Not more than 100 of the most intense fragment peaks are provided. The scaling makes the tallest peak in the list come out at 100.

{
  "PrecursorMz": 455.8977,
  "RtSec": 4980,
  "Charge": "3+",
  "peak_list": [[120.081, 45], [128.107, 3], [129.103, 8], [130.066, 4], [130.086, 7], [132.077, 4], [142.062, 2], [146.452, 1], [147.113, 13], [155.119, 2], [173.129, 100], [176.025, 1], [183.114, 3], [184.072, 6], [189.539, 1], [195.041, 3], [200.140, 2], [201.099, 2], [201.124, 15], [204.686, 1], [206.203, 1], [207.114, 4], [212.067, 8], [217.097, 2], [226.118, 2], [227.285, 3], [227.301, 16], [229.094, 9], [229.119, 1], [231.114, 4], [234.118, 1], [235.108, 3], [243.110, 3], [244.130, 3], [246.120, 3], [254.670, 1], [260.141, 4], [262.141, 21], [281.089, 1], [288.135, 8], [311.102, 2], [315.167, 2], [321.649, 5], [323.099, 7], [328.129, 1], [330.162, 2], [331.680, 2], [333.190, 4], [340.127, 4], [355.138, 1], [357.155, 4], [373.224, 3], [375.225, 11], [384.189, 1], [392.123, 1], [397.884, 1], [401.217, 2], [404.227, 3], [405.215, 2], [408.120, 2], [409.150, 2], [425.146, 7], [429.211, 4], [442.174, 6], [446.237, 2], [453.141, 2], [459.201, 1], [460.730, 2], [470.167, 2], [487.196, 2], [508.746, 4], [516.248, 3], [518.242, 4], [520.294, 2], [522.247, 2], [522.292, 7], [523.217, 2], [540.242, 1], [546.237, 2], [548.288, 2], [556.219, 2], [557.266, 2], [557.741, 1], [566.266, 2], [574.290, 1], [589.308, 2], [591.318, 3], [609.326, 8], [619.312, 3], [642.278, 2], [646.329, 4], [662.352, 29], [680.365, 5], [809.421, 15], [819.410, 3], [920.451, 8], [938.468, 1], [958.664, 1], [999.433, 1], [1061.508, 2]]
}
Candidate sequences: unknown
Precursor neutral mass: 1364.671 Da

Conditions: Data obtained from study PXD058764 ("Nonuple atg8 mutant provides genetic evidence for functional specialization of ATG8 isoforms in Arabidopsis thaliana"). The biological source of the sample is Arabidopsis thaliana. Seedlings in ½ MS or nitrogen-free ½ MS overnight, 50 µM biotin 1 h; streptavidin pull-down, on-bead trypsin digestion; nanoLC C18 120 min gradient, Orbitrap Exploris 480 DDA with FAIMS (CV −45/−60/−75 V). Sample conditions: strain: Col-0; material: seedlings, 7-day-old; extract: streptavidin pull-down of biotinylated proteins, on-bead trypsin digest. Proteins were digested with trypsin. Data were collected with HCD fragmentation on Orbitrap Exploris 480.